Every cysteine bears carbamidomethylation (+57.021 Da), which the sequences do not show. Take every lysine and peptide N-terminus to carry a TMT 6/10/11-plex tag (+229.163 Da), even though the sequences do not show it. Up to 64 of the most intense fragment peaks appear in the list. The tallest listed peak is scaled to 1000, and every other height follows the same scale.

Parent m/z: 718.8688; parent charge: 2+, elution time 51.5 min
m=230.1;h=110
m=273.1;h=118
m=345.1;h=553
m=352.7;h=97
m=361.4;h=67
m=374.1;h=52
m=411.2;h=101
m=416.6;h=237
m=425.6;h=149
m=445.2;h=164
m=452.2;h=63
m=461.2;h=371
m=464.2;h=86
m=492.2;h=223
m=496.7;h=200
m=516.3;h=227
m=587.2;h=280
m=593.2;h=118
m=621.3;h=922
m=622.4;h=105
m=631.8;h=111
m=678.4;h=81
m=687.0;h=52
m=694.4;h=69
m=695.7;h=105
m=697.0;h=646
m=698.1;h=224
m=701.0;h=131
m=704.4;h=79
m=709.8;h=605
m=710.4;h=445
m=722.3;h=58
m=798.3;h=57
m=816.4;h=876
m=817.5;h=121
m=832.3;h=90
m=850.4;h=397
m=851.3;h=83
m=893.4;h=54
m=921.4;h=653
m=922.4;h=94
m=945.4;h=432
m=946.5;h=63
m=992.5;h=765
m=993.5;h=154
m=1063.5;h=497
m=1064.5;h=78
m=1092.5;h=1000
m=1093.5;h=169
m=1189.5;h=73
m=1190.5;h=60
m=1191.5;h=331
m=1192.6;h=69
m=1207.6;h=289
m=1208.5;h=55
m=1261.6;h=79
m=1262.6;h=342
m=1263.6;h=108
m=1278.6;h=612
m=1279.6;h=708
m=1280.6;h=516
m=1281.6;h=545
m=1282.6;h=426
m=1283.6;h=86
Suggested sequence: DFETQAAAQAR
ID confidence: almost certain, 99%
PTMs: only the fixed ones; Monoisotopic mass: 1435.7258 Da; Explained intensity: 60%; Bond coverage: 10 of 10; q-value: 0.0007; Measured neutral mass: 1435.723 Da
Fragment assignments:
- 345.1: b1+
- 374.1: y3+
- 445.2: y4+
- 464.2: a2+
- 492.2: b2+
- 516.3: y5+
- 587.2: y6+
- 593.2: a3+
- 621.3: b3+
- 622.4: b3+ iso1
- 694.4: a4+
- 704.4: b4-H2O+
- 709.8: p-H2O++
- 722.3: b4+
- 798.3: y8-H2O+
- 816.4: y8+
- 817.5: y8+ iso1
- 832.3: b5-H2O+
- 850.4: b5+
- 851.3: b5+ iso1
- 893.4: a6+
- 921.4: b6+
- 922.4: b6+ iso1
- 945.4: y9+
- 946.5: y9+ iso1
- 992.5: b7+
- 993.5: b7+ iso1
- 1063.5: b8+
- 1064.5: b8+ iso1
- 1092.5: y10+
- 1093.5: y10+ iso1
- 1191.5: b9+
- 1192.6: b9+ iso1
- 1262.6: b10+
- 1263.6: b10+ iso1

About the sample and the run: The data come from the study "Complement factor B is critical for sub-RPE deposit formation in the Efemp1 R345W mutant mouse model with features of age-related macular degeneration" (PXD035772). The sample derives from Mus musculus. Peptides were produced with trypsin as the protease. The fragmentation method was CID, and the measurements were made on Orbitrap Fusion Lumos. Low-resolution MS/MS; allow 0.5 m/z on fragment masses.